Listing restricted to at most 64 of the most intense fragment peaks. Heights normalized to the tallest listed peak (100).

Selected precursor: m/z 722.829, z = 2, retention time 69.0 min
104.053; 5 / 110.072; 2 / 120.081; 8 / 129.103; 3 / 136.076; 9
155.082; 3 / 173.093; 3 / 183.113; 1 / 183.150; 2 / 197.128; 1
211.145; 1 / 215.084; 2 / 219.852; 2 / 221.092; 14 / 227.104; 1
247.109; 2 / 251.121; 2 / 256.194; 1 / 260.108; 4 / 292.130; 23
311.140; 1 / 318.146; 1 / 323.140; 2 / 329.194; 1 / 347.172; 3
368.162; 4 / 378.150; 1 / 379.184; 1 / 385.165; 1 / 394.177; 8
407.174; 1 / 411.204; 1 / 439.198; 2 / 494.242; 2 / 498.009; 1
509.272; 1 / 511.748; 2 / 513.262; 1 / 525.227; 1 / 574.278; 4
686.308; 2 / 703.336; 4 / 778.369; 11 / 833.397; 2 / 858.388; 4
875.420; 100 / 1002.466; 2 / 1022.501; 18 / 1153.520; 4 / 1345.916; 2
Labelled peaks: 173.093 y2 +PG, 329.194 y3 +R, 574.278 y6 +GGM, 778.369 y8 +GF, 875.420 y9 +P, 511.748 y10++ +F, 1153.520 y11 +M, 221.092 b2 +YG, 292.130 b3 +A, 155.082 y2-H2O, 858.388 y9-NH3, 260.108 int. GAM, 407.174 int. GAMF, 104.053 immonium M, 120.081 immonium F, 136.076 immonium Y
Proposed peptides: {"YGAMFPGFGGMRPG": "high"}
Modified residues: none
Chemical formula: C66H93N17O16S2
Explained intensity: 70%
Cleavages seen: 8 of 13
From protein: Ameloblastin (AMBN, Q9NP70)
Neutral mass: 1443.643 Da
Order not shown by the fragments: Y1-G2, G7-F8, G9-M11, P13-G14

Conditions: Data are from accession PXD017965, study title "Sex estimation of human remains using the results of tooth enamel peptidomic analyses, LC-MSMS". The sample analysed here came from Homo sapiens. The study tests whether LC-MS/MS peptidomics of tooth enamel can estimate the sex of human remains by detecting X- and Y-chromosome amelogenin peptides. Teeth from 23 individuals of different archaeological age, preservation state and tooth generation (deciduous and permanent) were acid-etched and analysed. Two teeth were etched three times in succession; the others were etched once. Conditions of this sample: material: tooth enamel (archaeological remains). Enzyme field: none; sample not digested. The instrument in this experiment was Q Exactive.